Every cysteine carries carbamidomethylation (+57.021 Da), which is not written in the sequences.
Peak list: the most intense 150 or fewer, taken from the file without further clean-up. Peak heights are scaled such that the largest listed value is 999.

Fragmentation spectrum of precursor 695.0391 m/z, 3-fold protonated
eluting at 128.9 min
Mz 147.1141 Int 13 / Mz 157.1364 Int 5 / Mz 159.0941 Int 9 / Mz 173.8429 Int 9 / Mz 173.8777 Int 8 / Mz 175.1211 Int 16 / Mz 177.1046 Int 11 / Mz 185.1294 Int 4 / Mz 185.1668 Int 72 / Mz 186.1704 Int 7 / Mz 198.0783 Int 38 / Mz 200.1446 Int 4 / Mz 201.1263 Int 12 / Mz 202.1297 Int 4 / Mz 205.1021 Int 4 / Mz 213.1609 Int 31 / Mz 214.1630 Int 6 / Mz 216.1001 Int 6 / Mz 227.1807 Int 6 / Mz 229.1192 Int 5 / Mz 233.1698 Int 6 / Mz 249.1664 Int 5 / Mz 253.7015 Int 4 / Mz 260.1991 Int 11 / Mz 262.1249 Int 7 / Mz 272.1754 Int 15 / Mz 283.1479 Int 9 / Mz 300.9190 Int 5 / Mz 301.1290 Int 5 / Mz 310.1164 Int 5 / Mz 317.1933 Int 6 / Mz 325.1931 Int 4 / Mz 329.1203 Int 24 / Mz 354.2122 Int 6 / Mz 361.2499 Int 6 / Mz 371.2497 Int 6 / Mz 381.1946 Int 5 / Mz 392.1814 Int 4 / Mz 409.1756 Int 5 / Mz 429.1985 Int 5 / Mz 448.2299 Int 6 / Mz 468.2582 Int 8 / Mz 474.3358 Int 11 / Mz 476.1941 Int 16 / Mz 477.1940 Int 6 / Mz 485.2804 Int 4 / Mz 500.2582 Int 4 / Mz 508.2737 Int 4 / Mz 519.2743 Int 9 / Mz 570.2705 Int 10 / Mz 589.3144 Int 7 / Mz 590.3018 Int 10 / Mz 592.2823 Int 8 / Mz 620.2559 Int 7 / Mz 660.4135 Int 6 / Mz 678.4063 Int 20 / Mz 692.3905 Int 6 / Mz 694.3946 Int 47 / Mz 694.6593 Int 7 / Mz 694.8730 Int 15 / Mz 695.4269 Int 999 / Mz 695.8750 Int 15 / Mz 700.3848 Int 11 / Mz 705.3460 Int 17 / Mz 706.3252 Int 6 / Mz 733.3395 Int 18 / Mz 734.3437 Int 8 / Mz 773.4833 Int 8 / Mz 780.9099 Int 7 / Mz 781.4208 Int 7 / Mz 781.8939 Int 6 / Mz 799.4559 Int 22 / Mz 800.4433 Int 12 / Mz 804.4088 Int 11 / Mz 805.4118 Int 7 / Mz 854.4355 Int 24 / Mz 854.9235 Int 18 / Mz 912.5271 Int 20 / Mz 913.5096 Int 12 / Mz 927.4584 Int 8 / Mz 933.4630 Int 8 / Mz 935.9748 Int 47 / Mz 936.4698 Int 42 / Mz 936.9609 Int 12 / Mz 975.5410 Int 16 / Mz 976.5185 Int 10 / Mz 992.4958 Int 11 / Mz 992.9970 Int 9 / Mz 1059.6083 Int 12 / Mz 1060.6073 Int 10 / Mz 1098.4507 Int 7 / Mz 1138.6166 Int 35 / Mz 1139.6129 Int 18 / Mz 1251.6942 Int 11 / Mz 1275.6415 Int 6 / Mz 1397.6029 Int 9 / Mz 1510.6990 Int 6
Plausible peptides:
1) VLYFGDHIYSDLADLTLK (high)
Calculated mass: 2082.0674 Da; Mass error: +13.5 ppm; Matched intensity: 19%; Bond coverage: 12 of 17; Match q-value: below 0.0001; Taxon: Homo sapiens
Interpreted peaks: 147.1141 [y1], 185.1668 [a2], 186.1704 [a2 M+1], 213.1609 [b2], 214.1630 [b2 M+1], 260.1991 [y2], 310.1164 [internal GDH], 361.2499 [y3], 474.3358 [y4], 773.4833 [y7], 780.9099 [y14++], 854.4355 [y15++], 927.4584 [y16-NH3++], 935.9748 [y16++], 936.4698 [y16++ M+1], 975.5410 [y9], 992.4958 [y17++], 992.9970 [y17++ M+1], 1138.6166 [y10], 1139.6129 [y10 M+1], 1251.6942 [y11]

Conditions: In terms of species, the sample is from Homo sapiens. The sample: strain: HK-2; material: cells. Digestion of the proteins employed trypsin. Which instrument and fragmentation? Q Exactive and HCD.